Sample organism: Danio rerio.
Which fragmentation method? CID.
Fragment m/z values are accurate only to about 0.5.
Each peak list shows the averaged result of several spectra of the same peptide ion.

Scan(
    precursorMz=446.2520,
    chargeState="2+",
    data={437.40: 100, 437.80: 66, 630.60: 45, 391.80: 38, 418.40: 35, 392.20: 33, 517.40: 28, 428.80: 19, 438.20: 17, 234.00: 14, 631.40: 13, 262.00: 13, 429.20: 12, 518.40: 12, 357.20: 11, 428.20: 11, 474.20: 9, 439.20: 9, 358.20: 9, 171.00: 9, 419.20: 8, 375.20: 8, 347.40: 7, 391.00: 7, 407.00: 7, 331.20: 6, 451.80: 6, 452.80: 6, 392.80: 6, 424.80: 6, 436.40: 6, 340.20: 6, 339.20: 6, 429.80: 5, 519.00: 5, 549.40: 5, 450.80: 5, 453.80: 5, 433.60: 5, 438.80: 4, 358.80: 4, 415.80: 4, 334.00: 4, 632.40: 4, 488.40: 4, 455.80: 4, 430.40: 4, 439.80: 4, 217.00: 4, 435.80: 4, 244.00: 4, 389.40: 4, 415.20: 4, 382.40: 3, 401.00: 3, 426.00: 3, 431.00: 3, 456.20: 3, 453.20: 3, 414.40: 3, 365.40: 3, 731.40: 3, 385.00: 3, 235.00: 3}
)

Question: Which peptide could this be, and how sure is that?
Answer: C(+57.02)TLVALSK
Confidence: very strong, 99%

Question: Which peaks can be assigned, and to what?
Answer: {"y2 or a2": 234.00, "b2": 262.00, "b3-H2O": 357.20, "b3": 375.20, "y4": 418.40, "y4+i": 419.20, "p-H2O²⁺": 437.40, "b4-H2O": 456.20, "b4": 474.20, "y5": 517.40, "y5+i": 518.40, "y6": 630.60, "y6+i": 631.40}

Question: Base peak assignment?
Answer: The peak at m/z 437.40 is p-H2O²⁺: the whole peptide after loss of water.